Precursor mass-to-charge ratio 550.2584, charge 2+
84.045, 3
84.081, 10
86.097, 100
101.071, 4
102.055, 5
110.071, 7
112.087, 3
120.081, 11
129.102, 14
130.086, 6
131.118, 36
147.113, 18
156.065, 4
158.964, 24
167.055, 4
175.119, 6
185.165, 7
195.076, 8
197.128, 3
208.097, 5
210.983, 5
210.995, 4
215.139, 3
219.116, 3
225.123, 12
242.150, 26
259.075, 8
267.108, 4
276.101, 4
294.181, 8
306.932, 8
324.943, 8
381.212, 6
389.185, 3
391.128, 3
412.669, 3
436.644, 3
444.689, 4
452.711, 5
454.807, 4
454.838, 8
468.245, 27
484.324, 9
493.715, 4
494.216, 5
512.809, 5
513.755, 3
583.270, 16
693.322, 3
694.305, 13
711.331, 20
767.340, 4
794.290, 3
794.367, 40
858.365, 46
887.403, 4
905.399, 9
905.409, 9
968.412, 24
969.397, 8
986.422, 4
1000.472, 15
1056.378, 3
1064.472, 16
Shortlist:
1. LQM(ox)QDSSFK (confidence 99%)
Mods: oxidation on M3
Molecular formula: C46H74N12O17S
Calculated monoisotopic mass: 1098.5016 Da
Bond coverage: 8 of 8
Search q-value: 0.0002
Protein: Uncharacterized protein (NVIE_021780, A0A060HLV5)
Neutral mass: 1098.502 Da
Residues whose order the peaks leave open: none
Ions assigned:
147.113: y1
294.181: y2
381.212: y3
468.245: y4
583.270: y5
711.331: y6
858.365: y7
986.422: y8
493.715: y8²⁺
242.150: b2
389.185: b3
129.102: y1-H2O
130.086: y1-NH3
693.322: y6-H2O
694.305: y6-NH3
794.367: y7-CH4SO
968.412: y8-H2O
969.397: y8-NH3
225.123: b2-NH3
276.101: int QM(ox)
391.128: int M(ox)QD
84.045: imm(Q-NH3)
84.081: imm(K-NH3)
86.097: imm(L/I)
101.071: imm(Q)
120.081: imm(F)
494.216: y8²⁺ iso1

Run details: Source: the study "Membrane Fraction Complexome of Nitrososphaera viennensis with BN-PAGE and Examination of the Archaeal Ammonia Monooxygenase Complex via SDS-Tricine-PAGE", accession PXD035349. Taxonomy: Nitrososphaera viennensis EN76. Recorded for this sample: strain: EN76; material: membrane fraction; medium: freshwater medium with ammonium chloride and pyruvate; setting: continuous bioreactor culture; extract: n-dodecyl-beta-D-maltoside solubilised membrane proteins, gel bands. Proteolysis: trypsin. Instrument used: Q Exactive HF. Processing: isotope clusters collapsed and converted to charge 1; other peaks left as measured.